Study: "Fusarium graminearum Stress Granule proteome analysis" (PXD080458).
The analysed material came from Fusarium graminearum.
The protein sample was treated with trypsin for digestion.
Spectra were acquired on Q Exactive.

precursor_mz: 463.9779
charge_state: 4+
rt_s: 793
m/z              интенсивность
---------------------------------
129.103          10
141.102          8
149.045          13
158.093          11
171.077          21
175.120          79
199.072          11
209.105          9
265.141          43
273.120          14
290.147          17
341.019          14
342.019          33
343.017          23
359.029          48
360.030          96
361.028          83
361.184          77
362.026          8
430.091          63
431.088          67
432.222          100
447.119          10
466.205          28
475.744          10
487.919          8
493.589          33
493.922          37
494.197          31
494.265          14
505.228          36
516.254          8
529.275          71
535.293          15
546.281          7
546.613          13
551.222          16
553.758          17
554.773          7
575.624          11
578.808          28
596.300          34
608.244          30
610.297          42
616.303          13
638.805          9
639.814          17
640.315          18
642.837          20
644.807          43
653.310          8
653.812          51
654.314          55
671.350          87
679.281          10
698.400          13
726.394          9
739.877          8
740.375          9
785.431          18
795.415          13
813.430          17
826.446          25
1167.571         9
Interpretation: ESSAHGGASSRPISPAADR
P(correct): 99%
Modifications: none
Calculated mass: 1851.8824 Da
Mass error: +0.1 ppm
Share of listed intensity explained: 56%
Bonds covered: 13 of 18
Protein match: Septin-type G domain-containing protein (FUG_LOCUS355997, A0A2H3FXA9)
Measured neutral mass: 1851.882 Da
Residues the ladder does not order: E1-S2, S3-A4, G7-A8, S10-R11, P12-I13
Assignments:
ion	m/z
y1-NH3	158.093
y1	175.120
b2-H2O	199.072
int(AH)	209.105
y5 2+	265.141
y2-NH3	273.120
y2	290.147
y3	361.184
y4	432.222
y15 3+	493.589
y15 3+ 13C	493.922
b5-H2O	494.197
b11-H2O 2+	505.228
y5	529.275
y10 2+	535.293
y17 3+	546.281
y17 3+ 13C	546.613
b6-H2O	551.222
b12-H2O 2+	553.758
y11 2+	578.808
b7-H2O	608.244
b13-H2O 2+	610.297
y6	616.303
y13 2+	642.837
b14-H2O 2+	653.812
b14-H2O 2+ 13C	654.314
y14 2+	671.350
b8-H2O	679.281
y15 2+	739.877
y15 2+ 13C	740.375
y8	826.446